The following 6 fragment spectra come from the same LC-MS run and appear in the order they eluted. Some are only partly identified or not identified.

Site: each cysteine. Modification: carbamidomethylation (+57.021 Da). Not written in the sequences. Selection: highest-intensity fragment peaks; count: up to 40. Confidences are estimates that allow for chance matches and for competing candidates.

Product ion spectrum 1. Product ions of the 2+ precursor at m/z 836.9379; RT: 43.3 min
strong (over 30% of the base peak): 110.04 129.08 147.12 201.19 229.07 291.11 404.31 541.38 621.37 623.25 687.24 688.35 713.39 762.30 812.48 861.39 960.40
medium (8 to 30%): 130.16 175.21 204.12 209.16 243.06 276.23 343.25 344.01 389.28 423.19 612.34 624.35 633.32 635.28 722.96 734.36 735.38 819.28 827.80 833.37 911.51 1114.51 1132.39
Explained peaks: 110.04 [imm H]; 129.08 [y1-H2O]; 147.12 [y1]; 201.19 [a2]; 204.12 [y2]; 229.07 [b2]; 291.11 [y3]; 404.31 [y4]; 541.38 [y5]; 612.34 [y6]; 635.28 [b12++]; 713.39 [y7]; 722.96 [y14++]; 734.36 [a7]; 762.30 [b7]; 812.48 [y8]; 827.80 [p-H2O++]; 833.37 [a8]; 861.39 [b8]; 911.51 [y9]; 960.40 [b9]; 1114.51 [b11-H2O]
Peptide call: VELEN[Ammonia-loss]GHVVTAHISGK
Reliability: favoured

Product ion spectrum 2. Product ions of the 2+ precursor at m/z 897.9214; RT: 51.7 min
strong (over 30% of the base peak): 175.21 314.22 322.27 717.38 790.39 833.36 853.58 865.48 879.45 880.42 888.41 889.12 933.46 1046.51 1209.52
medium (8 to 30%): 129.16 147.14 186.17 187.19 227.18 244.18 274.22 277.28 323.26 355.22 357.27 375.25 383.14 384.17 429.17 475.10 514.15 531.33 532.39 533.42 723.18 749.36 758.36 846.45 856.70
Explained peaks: 175.21 [y1]; 186.17 [b2]; 314.22 [b3]; 429.17 [b4]; 531.33 [y4]; 717.38 [y6]; 846.45 [y7]; 888.41 [p-H2O++]; 933.46 [y8]; 1046.51 [y9]; 1209.52 [y10]
Peptide call: NAQDGVYLSEGEQVER at M+1
Reliability: secure
Modifications: none
Molecular formula: C74H116N22O30
Cleavages seen: 10 of 15

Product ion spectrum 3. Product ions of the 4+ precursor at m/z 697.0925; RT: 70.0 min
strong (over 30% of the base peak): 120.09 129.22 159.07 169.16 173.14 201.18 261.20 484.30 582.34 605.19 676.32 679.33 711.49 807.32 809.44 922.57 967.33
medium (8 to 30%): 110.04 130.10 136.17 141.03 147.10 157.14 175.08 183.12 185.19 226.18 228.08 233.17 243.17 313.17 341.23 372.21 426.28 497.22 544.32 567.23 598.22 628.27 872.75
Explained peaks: 110.04 [imm H]; 147.10 [y1]; 173.14 [a2]; 183.12 [b2-H2O]; 185.19 [b4++]; 201.18 [b2]; 372.21 [y3-NH3]; 426.28 [b5]; 484.30 [y8++]; 544.32 [y14+++]; 582.34 [y16+++ or y10++]; 605.19 [y5]; 676.32 [y6]; 679.33 [b8-H2O]; 807.32 [y7]; 872.75 [y16++]; 922.57 [y17++]; 967.33 [y8]
Peptide call: SLPAGSLAMIVGGHSQDPVCMASENKK at M+1
Reliability: secure
Modifications: only the fixed ones
Molecular formula: C116H194N34O39S3
Cleavages seen: 11 of 26

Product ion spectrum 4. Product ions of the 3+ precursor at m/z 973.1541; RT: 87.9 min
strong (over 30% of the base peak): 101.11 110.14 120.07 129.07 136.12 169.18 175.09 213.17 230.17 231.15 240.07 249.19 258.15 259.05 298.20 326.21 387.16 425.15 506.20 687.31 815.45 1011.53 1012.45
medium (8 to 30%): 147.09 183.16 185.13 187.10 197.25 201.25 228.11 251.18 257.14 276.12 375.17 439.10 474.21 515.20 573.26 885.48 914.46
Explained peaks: 110.14 [imm H]; 120.07 [imm F]; 175.09 [y1]; 249.19 [a2]; 259.05 [b2-H2O]; 375.17 [y3]; 387.16 [b3-H2O]; 474.21 [y4]; 515.20 [b4-H2O]; 573.26 [y5]; 687.31 [y6]; 815.45 [y7]; 914.46 [y8]; 1011.53 [y9]; 1012.45 [y9 iso1]
Peptide call: EFQQLDFSSLHLSAGGGMPVQNVVAER at M+1
Reliability: probable
Modifications: none
Molecular formula: C127H198N36O41S
Cleavages seen: 8 of 26

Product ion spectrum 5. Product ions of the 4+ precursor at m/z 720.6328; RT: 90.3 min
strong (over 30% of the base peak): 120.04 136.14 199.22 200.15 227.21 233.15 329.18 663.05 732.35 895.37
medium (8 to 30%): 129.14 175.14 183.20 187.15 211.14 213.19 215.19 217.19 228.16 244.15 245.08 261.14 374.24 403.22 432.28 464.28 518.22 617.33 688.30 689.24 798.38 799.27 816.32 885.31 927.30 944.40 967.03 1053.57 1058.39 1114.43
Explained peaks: 120.04 [imm F]; 129.14 [y1-H2O]; 187.15 [y2-NH3]; 199.22 [a2]; 227.21 [b2]; 374.24 [b3]; 464.28 [y4]; 663.05 [y12++]; 688.30 [y6]; 798.38 [y7-H2O or y22+++]; 799.27 [y7-NH3]; 816.32 [y7]; 944.40 [y8]; 1114.43 [y10]
Peptide call: ILFLNNAINHGIFSPLGIQQSHEMGK at M+1
Reliability: probable
Modifications: none
Molecular formula: C130H204N36O36S
Cleavages seen: 8 of 25

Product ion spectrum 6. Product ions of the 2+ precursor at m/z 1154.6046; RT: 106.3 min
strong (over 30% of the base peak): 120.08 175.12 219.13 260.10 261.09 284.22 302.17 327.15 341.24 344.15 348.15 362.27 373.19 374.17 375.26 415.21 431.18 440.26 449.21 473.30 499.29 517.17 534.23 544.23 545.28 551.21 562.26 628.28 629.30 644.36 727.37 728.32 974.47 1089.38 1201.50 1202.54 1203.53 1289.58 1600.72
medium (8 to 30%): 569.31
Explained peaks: 175.12 [y1]; 260.10 [b2]; 373.19 [b3]; 569.31 [b5-NH3]; 628.28 [y5]; 727.37 [y6]; 1201.50 [y10]
Peptide call: MQLVNLLMYPVYDVPEQVR at M+1
Reliability: probable
Modifications: none
Molecular formula: C105H167N25O29S2
Cleavages seen: 6 of 18
Protein's organism: Salmonella phage

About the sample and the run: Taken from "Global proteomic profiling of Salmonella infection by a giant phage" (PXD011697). Organism of origin: Salmonella phage SPN3US. Conditions of this sample: material: cells; medium: M9CA medium with glucose. Proteins were proteolysed with trypsin. Acquired on Orbitrap Fusion Lumos. Low-resolution MS/MS; allow 0.5 m/z on fragment masses.